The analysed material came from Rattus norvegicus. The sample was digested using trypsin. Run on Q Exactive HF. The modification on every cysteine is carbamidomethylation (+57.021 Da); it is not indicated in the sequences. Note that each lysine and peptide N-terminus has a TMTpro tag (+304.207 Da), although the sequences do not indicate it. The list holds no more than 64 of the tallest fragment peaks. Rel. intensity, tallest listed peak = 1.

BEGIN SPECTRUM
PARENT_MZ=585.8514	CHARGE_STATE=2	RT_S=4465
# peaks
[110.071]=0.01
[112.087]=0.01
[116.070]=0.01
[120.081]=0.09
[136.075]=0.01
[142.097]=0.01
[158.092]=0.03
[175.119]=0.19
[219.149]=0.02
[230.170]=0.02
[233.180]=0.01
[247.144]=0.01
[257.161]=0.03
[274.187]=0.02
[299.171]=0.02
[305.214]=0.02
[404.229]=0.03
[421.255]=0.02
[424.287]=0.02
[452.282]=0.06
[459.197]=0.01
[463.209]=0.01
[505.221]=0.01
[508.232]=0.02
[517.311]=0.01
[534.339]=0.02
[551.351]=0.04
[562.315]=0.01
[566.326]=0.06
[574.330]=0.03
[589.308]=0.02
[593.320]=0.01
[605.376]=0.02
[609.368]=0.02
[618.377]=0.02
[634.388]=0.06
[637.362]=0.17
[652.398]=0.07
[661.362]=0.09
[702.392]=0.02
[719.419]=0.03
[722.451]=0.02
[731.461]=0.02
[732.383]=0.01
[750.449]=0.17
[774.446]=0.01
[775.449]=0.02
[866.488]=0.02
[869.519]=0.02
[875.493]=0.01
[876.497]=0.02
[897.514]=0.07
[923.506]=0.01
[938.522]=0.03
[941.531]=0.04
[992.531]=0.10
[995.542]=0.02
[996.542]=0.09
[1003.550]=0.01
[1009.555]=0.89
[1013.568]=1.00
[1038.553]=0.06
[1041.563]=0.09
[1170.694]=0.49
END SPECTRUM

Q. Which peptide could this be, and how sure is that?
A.
1. FNALFVR [almost certain]

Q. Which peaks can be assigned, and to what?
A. 112.087 [immonium R-NH3]; 120.081 [immonium F]; 158.092 [y1-NH3]; 175.119 [y1]; 257.161 [y2-NH3]; 274.187 [y2]; 299.171 [internal NAL]; 305.214 [cleaved tag]; 404.229 [y3-NH3]; 421.255 [y3]; 424.287 [a1]; 452.282 [b1]; 517.311 [y4-NH3]; 534.339 [y4]; 566.326 [b2]; 605.376 [y5]; 609.368 [a3]; 637.362 [b3]; 702.392 [y6-NH3]; 719.419 [y6]; 722.451 [a4]; 750.449 [b4]; 869.519 [a5]; 897.514 [b5]; 1170.694 [prec]

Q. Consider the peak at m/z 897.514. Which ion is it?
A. Ion: b5. m/z: 897.514. Corresponds to the first 5 residues (FNALF), charge 1+.

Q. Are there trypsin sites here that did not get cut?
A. There are none.

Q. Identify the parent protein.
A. Cytoplasmic dynein 1 heavy chain 1 (Dync1h1, P38650), residues 586 to 592; it is shared, with other genes numbering 1.

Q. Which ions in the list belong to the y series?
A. y1, y2, y3, y4, y5 and y6.